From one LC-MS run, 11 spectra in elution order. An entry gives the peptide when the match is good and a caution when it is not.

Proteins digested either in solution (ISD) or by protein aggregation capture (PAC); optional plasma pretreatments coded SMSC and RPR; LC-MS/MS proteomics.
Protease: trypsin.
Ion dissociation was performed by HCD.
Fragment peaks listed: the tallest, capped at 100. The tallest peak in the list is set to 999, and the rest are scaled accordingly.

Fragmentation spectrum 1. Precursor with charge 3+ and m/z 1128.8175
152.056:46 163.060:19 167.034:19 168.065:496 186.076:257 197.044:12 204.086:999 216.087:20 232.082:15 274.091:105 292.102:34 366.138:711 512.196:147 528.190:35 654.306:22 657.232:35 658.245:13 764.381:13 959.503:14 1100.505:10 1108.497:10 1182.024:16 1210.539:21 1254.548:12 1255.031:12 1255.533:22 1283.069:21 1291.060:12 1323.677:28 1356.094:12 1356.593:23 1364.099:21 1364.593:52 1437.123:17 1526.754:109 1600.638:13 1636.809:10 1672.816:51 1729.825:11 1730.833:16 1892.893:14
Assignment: unidentified

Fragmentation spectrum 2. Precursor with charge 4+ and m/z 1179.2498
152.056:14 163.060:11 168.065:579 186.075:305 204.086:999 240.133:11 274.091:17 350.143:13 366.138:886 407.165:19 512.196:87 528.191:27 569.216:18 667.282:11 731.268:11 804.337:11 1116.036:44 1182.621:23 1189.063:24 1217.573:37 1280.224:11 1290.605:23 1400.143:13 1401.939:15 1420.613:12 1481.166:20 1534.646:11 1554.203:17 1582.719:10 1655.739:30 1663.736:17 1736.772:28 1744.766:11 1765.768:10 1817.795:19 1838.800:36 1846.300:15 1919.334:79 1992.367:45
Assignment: none found

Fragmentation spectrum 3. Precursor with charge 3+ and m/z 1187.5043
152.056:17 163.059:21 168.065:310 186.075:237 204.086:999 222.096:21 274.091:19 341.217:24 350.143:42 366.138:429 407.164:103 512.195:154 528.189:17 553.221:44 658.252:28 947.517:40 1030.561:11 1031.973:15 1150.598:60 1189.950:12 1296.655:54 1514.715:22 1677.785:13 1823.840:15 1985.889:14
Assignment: no confident match

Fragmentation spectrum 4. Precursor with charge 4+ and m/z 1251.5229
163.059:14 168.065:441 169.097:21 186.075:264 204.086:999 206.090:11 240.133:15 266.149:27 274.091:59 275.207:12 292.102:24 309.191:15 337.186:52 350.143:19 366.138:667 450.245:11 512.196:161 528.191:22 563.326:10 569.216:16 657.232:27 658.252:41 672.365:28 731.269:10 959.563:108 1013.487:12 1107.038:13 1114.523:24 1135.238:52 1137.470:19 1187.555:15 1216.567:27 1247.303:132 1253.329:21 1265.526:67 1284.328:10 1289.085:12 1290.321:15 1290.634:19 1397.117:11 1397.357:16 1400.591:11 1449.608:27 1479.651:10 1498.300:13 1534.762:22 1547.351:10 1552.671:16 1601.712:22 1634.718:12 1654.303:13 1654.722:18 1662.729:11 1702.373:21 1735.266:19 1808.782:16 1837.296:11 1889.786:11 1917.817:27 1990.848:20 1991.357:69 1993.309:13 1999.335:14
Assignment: no confident match

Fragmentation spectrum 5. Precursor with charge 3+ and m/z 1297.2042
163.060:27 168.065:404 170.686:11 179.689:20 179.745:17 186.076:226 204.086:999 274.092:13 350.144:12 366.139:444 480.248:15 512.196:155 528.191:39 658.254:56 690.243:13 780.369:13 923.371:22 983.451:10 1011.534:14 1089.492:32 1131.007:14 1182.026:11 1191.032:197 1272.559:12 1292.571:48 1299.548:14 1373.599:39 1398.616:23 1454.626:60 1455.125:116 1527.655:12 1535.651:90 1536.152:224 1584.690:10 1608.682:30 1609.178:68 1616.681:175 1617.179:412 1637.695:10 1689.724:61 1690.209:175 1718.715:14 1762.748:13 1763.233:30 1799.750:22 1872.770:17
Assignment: KDYGSQEDFTQVWNTTMK plus an N-glycan near 1712 Da; its composition is open
Est. probability: 0.90
Fragment annotation: y4+ = 480.248, y6+ = 780.369, b8+ = 923.371, b11+ = 1299.548, b12+ = 1398.616, b13+ = 1584.690, oxonium HexNAc-2H2O = 168.065, oxonium HexNAc-H2O = 186.076, oxonium HexNAc = 204.086, oxonium HexHexNAc = 366.139, oxonium HexHexNAcFuc = 512.196, oxonium Hex2HexNAc = 528.191, Y0++ = 1089.492, Y1++ = 1191.032, Y2++ = 1292.571, Y3++ = 1373.599, Y4++ = 1454.626, Y5++ = 1535.651, Y4++ 13C = 1455.125, Y5++ 13C = 1536.152

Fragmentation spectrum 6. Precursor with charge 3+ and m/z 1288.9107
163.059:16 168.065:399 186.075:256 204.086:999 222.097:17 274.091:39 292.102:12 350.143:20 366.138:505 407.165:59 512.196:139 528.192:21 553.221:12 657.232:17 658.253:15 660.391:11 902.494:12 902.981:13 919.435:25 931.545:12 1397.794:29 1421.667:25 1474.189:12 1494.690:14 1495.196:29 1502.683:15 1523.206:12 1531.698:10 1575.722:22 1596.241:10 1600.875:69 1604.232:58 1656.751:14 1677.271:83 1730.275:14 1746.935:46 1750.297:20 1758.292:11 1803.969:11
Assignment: not identified

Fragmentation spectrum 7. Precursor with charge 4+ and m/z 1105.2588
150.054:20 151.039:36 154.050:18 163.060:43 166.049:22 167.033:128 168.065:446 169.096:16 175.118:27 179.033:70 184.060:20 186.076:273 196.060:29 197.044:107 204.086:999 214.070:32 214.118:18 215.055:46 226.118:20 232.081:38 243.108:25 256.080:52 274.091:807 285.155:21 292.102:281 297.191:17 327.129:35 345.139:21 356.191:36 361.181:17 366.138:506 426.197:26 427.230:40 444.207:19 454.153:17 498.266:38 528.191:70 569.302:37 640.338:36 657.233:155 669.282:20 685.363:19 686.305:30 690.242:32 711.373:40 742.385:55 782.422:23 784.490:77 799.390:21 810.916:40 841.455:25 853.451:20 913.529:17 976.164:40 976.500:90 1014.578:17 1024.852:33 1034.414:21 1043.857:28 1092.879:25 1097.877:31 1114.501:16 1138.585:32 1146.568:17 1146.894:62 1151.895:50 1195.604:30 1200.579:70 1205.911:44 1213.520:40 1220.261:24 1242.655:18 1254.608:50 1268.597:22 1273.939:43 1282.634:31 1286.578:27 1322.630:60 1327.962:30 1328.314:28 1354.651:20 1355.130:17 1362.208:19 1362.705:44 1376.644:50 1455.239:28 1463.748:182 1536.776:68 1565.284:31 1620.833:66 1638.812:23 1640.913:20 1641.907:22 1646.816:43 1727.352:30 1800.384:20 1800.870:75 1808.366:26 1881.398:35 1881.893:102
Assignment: ADGTVNQIEGEATPVN[Glycan:HexNAc3Hex4Fuc1NeuAc1]LTEPAKLEVK
Est. probability: 0.90
Calculated monoisotopic mass: 4417.0052 Da | Mass error: +0.2 ppm | Bonds covered: 9 of 25
Fragment annotation: y7+ = 784.490, y8+ = 913.529, y9+ = 1014.578, b4+ = 345.139, b5+ = 444.207, b7+ = 686.305, b8+ = 799.390, b11+ = 1114.501, b13+ = 1286.578, b4-H2O+ = 327.129, b5-H2O+ = 426.197, b7-NH3+ = 669.282, oxonium HexNAc-2H2O = 168.065, oxonium HexNAc-H2O = 186.076, oxonium HexNAc = 204.086, oxonium NeuAc-H2O = 274.091, oxonium NeuAc = 292.102, oxonium HexHexNAc = 366.138, oxonium Hex2HexNAc = 528.191, oxonium HexHexNAcNeuAc = 657.233, Y1+++ = 976.164, Y1+Fuc+++ = 1024.852, Y2+++ = 1043.857, Y3+++ = 1097.877, Y4+++ = 1151.895, Y5+++ = 1205.911, Y0++ = 1362.208, Y1++ = 1463.748, Y1+Fuc++ = 1536.776, Y2++ = 1565.284, Y5++ = 1808.366, internal PA = 169.096, internal VN = 214.118, internal NQ = 243.108, internal PAK = 297.191, internal NQI = 356.191, Y1+++ 13C = 976.500, Y0++ 13C = 1362.705

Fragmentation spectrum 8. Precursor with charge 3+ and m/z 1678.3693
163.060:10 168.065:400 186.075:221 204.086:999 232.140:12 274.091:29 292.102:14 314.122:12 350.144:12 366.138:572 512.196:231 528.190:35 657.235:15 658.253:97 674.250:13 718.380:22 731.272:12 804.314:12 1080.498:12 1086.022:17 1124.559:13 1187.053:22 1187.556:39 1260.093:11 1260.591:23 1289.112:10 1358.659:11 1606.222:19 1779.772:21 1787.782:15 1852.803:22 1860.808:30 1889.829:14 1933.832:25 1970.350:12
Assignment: ITPNNNGTYAC[Carbamidomethyl]FVSNLATGR, glycosylated (about 2862 Da of glycan, composition uncertain), taking the precursor as the M+1 isotope peak
Est. probability: 0.90
Fragment annotation: y2+ = 232.140, y7+ = 718.380, y10+ = 1124.559, y12+ = 1358.659, oxonium HexNAc-2H2O = 168.065, oxonium HexNAc-H2O = 186.075, oxonium HexNAc = 204.086, oxonium NeuAc-H2O = 274.091, oxonium NeuAc = 292.102, oxonium HexHexNAc = 366.138, oxonium HexHexNAcFuc = 512.196, oxonium Hex2HexNAc = 528.190, oxonium HexHexNAcNeuAc = 657.235, Y1++ = 1187.053, Y1+Fuc++ = 1260.093, Y1++ 13C = 1187.556, Y1+Fuc++ 13C = 1260.591

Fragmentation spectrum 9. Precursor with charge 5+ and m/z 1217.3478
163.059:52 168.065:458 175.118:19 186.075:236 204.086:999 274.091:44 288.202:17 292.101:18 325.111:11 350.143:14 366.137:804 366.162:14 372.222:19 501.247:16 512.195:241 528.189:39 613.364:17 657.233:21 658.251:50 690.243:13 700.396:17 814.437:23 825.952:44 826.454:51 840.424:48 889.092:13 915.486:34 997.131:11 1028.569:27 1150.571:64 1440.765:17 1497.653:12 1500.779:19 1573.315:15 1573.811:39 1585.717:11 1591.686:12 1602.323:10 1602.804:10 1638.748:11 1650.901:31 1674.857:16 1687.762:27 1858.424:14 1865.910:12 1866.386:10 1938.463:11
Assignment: RSN[Glycan:HexNAc7Hex7Fuc1NeuAc2]YTPITNVPPEVTVLTNSPVELR as its M+2 isotope
Est. probability: 0.90
Calculated monoisotopic mass: 6079.6559 Da | Bonds covered: 8 of 24
Fragment annotation: y1+ = 175.118, y2+ = 288.202, y5+ = 613.364, y6+ = 700.396, y7+ = 814.437, y8+ = 915.486, y9+ = 1028.569, y15+ = 1650.901, y15++ = 825.952, oxonium HexNAc-2H2O = 168.065, oxonium HexNAc-H2O = 186.075, oxonium HexNAc = 204.086, oxonium NeuAc-H2O = 274.091, oxonium NeuAc = 292.101, oxonium HexHexNAc = 366.137, oxonium HexHexNAcFuc = 512.195, oxonium Hex2HexNAc = 528.189, oxonium HexHexNAcNeuAc = 657.233, Y1+Fuc++ = 1573.315, Y2+Fuc++ = 1674.857, y15++ 13C = 826.454, Y1+Fuc++ 13C = 1573.811

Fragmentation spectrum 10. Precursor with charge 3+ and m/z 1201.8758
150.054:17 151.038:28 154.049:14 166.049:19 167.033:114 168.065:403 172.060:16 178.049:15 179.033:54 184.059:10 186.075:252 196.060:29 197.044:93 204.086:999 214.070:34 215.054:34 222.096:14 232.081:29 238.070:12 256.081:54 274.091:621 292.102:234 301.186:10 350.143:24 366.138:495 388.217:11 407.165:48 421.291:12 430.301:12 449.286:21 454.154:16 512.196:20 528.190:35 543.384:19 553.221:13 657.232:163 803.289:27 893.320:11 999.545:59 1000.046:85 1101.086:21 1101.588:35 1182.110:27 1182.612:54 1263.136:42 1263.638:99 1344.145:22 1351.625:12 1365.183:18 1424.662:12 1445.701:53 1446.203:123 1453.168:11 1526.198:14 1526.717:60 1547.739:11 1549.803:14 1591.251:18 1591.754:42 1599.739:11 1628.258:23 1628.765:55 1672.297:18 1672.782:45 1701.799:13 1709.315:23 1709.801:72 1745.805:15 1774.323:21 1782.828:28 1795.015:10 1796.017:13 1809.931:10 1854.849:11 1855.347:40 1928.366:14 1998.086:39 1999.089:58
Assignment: not identified

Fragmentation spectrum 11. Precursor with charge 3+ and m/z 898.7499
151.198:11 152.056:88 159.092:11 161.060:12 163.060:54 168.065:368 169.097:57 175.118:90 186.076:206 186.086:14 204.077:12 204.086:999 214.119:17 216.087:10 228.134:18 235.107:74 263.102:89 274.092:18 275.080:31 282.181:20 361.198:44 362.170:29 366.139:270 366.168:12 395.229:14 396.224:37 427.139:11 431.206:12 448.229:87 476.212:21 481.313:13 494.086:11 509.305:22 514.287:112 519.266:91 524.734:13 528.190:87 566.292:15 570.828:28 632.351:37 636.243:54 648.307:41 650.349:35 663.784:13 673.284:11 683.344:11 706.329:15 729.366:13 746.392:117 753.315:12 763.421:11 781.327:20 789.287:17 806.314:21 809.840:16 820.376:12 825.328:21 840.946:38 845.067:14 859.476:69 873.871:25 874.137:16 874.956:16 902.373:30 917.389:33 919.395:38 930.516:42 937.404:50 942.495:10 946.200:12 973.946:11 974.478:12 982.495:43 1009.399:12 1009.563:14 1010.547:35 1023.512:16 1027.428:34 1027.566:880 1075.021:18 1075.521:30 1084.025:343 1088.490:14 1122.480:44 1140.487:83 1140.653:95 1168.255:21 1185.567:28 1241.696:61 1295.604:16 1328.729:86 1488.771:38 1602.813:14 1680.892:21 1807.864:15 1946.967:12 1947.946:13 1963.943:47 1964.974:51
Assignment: DFVN[Glycan:HexNAc2Hex2]C[Carbamidomethyl]STLPALNLASWR
Est. probability: 0.90
Calculated monoisotopic mass: 2693.2266 Da | Mass error: +0.5 ppm | Bonds covered: 15 of 16
Fragment annotation: y1+ = 175.118, y2+ = 361.198, y3+ = 448.229, y4+ = 519.266, y5+ = 632.351, y6+ = 746.392, y7+ = 859.476, y8+ = 930.516, y9+ = 1027.566, y9++ = 514.287, y10+ = 1140.653, y10++ = 570.828, y11+ = 1241.696, y12+ = 1328.729, y13+ = 1488.771, y14+ = 1602.813, b2+ = 263.102, b3+ = 362.170, b4+ = 476.212, b5+ = 636.243, b8+ = 937.404, y3-NH3+ = 431.206, y6-NH3+ = 729.366, y9-H2O+ = 1009.563, y9-NH3+ = 1010.547, b7-H2O+ = 806.314, b8-H2O+ = 919.395, a2+ = 235.107, oxonium HexNAc-2H2O = 168.065, oxonium HexNAc-H2O = 186.076, oxonium HexNAc = 204.086, oxonium HexHexNAc = 366.139, oxonium Hex2HexNAc = 528.190, Y0++ = 982.495, Y1++ = 1084.025, Y2++ = 1185.567, internal PA = 169.097, internal VN = 214.119, internal LN = 228.134, internal NC[Carbamidomethyl] = 275.080, internal LPA = 282.181, internal PALN = 396.224, internal PALNL = 509.305, immonium W = 159.092